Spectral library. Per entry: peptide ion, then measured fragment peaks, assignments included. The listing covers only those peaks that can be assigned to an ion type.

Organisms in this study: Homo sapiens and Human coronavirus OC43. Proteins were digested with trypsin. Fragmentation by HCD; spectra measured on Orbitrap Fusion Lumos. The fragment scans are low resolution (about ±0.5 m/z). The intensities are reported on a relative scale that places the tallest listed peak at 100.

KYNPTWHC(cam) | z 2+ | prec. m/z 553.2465
110.1	40	immonium H
136.1	12	immonium Y
161.0	11	y1-H2O
179.1	41	y1
274.3	14	b2-H2O
292.2	17	b2
316.2	91	y2
350.8	9	y5 2+
388.2	16	b3-H2O
389.2	23	b3-NH3
406.2	21	b3
502.2	30	y3
544.7	39	p-H2O 2+
603.2	11	y4
700.2	100	y5
701.3	22	y5 iso1
790.5	28	b6
814.3	56	y6
815.3	15	y6 iso1
927.4	15	b7
977.3	33	y7
978.4	15	y7 iso1
Confidence in the match: secure